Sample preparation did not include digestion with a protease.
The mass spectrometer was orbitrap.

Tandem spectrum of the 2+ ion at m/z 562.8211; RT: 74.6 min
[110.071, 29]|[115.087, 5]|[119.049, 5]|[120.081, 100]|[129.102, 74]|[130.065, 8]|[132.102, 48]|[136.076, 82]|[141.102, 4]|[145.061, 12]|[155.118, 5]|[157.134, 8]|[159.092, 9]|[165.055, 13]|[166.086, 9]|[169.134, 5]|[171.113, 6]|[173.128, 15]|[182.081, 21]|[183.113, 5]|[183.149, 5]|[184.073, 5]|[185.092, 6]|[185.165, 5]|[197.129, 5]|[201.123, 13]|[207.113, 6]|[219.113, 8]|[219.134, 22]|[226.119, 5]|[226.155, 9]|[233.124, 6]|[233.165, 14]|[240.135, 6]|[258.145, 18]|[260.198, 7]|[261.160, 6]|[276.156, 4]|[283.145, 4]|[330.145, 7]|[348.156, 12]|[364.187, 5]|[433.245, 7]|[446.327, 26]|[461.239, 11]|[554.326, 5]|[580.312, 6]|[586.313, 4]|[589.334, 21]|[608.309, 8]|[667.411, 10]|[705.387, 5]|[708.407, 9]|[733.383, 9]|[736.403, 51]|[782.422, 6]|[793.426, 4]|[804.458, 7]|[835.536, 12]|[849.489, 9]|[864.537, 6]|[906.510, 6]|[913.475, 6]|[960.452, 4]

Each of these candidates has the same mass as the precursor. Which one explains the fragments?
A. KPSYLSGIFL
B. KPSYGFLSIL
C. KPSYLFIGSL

C, that is, KPSYLFIGSL. Matches among the b and y ions: 4 for A, 3 for B and 8 for C.

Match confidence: very strong
Labelled peaks: 132.10 -> y1, 219.13 -> y2, 276.16 -> y3, 226.16 -> b2, 589.33 -> b5, 736.40 -> b6, 849.49 -> b7, 906.51 -> b8, 201.12 -> y2-H2O, 258.15 -> y3-H2O, 708.41 -> a6, 145.06 -> internal-GS, 171.11 -> internal-IG, 185.09 -> internal-PS, 233.17 -> internal-LF-CO, 261.16 -> internal-LF, 330.15 -> internal-PSY-H2O, 348.16 -> internal-PSY, 364.19 -> internal-SYL, 461.24 -> internal-PSYL, 608.31 -> internal-PSYLF, 120.08 -> Imm-F, 136.08 -> Imm-Y